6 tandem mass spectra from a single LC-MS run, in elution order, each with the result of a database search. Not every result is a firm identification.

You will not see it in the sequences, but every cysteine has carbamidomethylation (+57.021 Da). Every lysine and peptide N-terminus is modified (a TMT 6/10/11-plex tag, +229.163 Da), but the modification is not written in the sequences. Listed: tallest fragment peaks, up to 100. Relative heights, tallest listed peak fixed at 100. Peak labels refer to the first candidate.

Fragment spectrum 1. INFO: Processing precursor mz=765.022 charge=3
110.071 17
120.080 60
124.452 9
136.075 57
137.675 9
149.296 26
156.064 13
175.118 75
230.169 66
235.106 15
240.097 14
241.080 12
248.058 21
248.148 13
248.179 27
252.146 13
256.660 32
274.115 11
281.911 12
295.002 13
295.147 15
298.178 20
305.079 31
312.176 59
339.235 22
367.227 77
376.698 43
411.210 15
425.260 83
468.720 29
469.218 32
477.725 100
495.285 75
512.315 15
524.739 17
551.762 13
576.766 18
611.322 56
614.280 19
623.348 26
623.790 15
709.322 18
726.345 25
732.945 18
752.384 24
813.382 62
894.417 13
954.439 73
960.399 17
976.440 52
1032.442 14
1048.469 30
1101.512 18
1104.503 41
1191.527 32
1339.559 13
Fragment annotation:
175.118 → y(1)+
312.176 → y(2)+
425.260 → y(3)+
611.322 → y(5)+
726.345 → y(6)+
813.382 → y(7)+
976.440 → y(8)+
1104.503 → y(10)+
1191.527 → y(11)+
367.227 → b(1)+
495.285 → b(2)+
248.148 → b(2)++
623.348 → b(3)+
752.384 → b(4)+
376.698 → b(4)++
954.439 → b(6)+
477.725 → b(6)++
1101.512 → b(7)+
295.147 → y(2)-NH3+
709.322 → y(6)-NH3+
411.210 → b(5)-H2O++
468.720 → b(6)-H2O++
469.218 → b(6)-NH3++
614.280 → b(9)-H2O++
339.235 → a(1)+
235.106 → internal FS
110.071 → H immonium
120.080 → F immonium
136.075 → Y immonium
230.169 → whole tag
Putative IDs:
1. HQQESDFSGAYSDADLHR isolated at M+1, probability 99%

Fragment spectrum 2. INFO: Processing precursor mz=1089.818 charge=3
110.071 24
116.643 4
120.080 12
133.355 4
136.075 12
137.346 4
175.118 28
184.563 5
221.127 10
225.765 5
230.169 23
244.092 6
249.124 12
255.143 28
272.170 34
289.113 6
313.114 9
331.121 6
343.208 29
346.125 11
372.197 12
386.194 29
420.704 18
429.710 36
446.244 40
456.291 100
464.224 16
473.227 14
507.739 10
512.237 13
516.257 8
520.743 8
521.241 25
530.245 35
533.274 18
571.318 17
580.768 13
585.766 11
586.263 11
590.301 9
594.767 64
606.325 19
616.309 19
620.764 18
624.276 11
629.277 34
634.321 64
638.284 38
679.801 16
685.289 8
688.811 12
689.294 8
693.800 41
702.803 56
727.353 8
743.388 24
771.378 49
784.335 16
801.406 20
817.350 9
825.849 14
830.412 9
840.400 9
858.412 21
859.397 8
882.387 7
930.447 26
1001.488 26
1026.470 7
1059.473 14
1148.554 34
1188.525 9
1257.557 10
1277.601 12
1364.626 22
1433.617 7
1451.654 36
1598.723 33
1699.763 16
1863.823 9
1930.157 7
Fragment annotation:
175.118 → y(1)+
272.170 → y(2)+
343.208 → y(3)+
456.291 → y(4)+
571.318 → y(5)+
801.406 → y(7)+
930.447 → y(8)+
1001.488 → y(9)+
1148.554 → y(10)+
1277.601 → y(11)+
1364.626 → y(12)+
1451.654 → y(13)+
1598.723 → y(14)+
1699.763 → y(15)+
446.244 → b(2)+
533.274 → b(3)+
634.321 → b(4)+
771.378 → b(5)+
386.194 → b(5)++
858.412 → b(6)+
429.710 → b(6)++
473.227 → b(7)++
530.245 → b(8)++
1188.525 → b(9)+
594.767 → b(9)++
638.284 → b(10)++
702.803 → b(11)++
784.335 → b(12)++
255.143 → y(2)-NH3+
616.309 → b(4)-H2O+
840.400 → b(6)-H2O+
420.704 → b(6)-H2O++
464.224 → b(7)-H2O++
521.241 → b(8)-H2O++
585.766 → b(9)-H2O++
1257.557 → b(10)-H2O+
629.277 → b(10)-H2O++
693.800 → b(11)-H2O++
825.849 → b(13)-H2O++
606.325 → a(4)+
743.388 → a(5)+
830.412 → a(6)+
221.127 → internal TF-CO
244.092 → internal NE
249.124 → internal TF
289.113 → internal SSN
313.114 → internal SNE-H2O
331.121 → internal SNE
346.125 → internal ESE
110.071 → H immonium
120.080 → F immonium
136.075 → Y immonium
230.169 → whole tag
586.263 → b(9)-H2O++ iso1
Putative IDs:
1. TDSTHSSNESEYTFSSEFAETEDIAPR isolated at M+1, probability 99%

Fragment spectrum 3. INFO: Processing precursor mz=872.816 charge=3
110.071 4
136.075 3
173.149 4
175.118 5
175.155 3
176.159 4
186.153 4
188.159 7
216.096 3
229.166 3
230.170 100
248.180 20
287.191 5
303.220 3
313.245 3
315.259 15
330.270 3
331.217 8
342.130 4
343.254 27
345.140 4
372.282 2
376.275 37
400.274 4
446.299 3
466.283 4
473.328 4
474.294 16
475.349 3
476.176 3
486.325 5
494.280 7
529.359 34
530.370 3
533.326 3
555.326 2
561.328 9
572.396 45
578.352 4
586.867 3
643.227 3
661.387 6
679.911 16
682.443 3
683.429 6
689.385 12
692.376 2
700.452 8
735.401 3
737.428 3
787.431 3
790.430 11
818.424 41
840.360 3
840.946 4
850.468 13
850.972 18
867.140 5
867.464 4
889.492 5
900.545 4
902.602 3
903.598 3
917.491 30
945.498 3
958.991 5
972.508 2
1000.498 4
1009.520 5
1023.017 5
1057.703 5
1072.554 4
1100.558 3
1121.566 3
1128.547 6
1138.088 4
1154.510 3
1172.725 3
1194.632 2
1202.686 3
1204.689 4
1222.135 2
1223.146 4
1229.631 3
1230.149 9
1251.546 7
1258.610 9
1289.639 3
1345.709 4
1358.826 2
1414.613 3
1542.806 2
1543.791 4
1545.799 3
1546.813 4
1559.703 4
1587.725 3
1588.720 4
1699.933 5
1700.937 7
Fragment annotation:
376.275 → y(1)+
475.349 → y(2)+
572.396 → y(3)+
700.452 → y(4)+
1057.703 → y(5)+
529.359 → y(5)++
1172.725 → y(6)+
586.867 → y(6)++
1358.826 → y(7)+
679.911 → y(7)++
737.428 → y(8)++
1699.933 → y(10)+
850.468 → y(10)++
343.254 → b(1)+
474.294 → b(2)+
561.328 → b(3)+
689.385 → b(4)+
818.424 → b(5)+
917.491 → b(6)+
1258.610 → b(9)+
1559.703 → b(11)+
958.991 → b(12)++
1023.017 → b(13)++
682.443 → y(4)-H2O+
683.429 → y(4)-NH3+
578.352 → y(6)-NH3++
315.259 → a(1)+
446.299 → a(2)+
533.326 → a(3)+
661.387 → a(4)+
790.430 → a(5)+
889.492 → a(6)+
867.140 → parent-NH3+++
216.096 → internal SQ
342.130 → internal PED
345.140 → internal SQE
476.176 → internal MSQE
486.325 → internal KQ
787.431 → internal WDKQ
230.170 → whole tag
850.972 → y(10)++ iso1
1700.937 → y(10)+ iso1
Putative IDs:
1. LMSQEVPEDWDKQPVK, probability 99%

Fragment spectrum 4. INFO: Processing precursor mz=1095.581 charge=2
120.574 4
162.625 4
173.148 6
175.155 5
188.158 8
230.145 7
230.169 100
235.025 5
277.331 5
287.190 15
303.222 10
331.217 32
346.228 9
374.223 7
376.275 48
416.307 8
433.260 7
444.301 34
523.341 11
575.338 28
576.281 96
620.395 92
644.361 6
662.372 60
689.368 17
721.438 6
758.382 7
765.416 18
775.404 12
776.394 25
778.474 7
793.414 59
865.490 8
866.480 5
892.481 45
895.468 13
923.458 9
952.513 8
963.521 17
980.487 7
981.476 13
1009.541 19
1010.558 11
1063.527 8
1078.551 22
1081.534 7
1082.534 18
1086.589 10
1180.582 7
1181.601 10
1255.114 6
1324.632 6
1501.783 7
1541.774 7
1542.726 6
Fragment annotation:
376.275 → y(1)+
523.341 → y(2)+
620.395 → y(3)+
721.438 → y(4)+
778.474 → y(5)+
865.490 → y(6)+
952.513 → y(7)+
1009.541 → y(8)+
287.190 → b(1)+
374.223 → b(2)+
576.281 → b(4)+
689.368 → b(5)+
776.394 → b(6)+
923.458 → b(7)+
980.487 → b(8)+
1081.534 → b(9)+
1180.582 → b(10)+
1324.632 → b(12)+
758.382 → b(6)-H2O+
1063.527 → b(9)-H2O+
346.228 → a(2)+
433.260 → a(3)+
895.468 → a(7)+
230.169 → whole tag
1082.534 → b(9)+ iso1
Putative IDs:
1. GSSDLSFGTVGSSGTPFK isolated at M+1, probability 99%

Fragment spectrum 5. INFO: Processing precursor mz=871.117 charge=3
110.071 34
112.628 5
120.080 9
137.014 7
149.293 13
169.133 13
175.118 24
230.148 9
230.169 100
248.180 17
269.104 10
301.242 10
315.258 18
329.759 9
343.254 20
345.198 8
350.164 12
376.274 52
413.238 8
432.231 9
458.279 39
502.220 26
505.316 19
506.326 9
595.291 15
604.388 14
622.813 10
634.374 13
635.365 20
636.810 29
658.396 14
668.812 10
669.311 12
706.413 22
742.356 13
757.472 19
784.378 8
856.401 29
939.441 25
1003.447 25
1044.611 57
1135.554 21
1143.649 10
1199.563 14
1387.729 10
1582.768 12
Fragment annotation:
376.274 → y(1)+
505.316 → y(2)+
604.388 → y(3)+
1044.611 → y(7)+
432.231 → b(2)+
595.291 → b(3)+
742.356 → b(4)+
856.401 → b(5)+
1003.447 → b(6)+
1199.563 → b(8)+
668.812 → b(9)++
939.441 → b(6)-CH4SO+
1135.554 → b(8)-CH4SO+
110.071 → H immonium
120.080 → F immonium
230.169 → whole tag
669.311 → b(9)++ iso1
Putative IDs:
1. SDYFNM[Oxidation]PVHMVPTELVEK isolated at M+1, probability 99%

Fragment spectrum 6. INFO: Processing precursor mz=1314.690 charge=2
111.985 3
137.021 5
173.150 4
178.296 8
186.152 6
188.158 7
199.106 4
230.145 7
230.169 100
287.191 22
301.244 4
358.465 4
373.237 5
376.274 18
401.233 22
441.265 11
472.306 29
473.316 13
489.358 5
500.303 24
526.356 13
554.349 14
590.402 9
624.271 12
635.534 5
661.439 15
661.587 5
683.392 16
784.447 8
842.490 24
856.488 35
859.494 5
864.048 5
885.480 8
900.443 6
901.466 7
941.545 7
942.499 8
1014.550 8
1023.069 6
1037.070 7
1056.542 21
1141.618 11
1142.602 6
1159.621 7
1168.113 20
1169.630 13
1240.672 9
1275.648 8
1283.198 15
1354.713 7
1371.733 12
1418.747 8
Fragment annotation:
376.274 → y(1)+
489.358 → y(2)+
590.402 → y(3)+
661.439 → y(4)+
287.191 → b(1)+
401.233 → b(2)+
500.303 → b(3)+
1141.618 → b(9)+
373.237 → a(2)+
472.306 → a(3)+
230.169 → whole tag
Putative IDs:
1. GNVPSSELQIYTWM[Oxidation]DATLK isolated at M+1, probability 40%
2. GNVPSSELQ[Deamidated]IYTWM[Oxidation]DATLK, probability 35%
The 1 Da shift has two readings: isotope or deamidation.

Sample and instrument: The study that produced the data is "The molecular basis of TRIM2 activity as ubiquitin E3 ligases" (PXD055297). The study's record names Homo sapiens and Mus musculus. Sample details: method: TMT isobaric labelling, high pH reversed-phase fractionation, nanoLC-MS/MS DDA; fraction: fraction 3. Proteolysis: trypsin. Acquired with HCD fragmentation.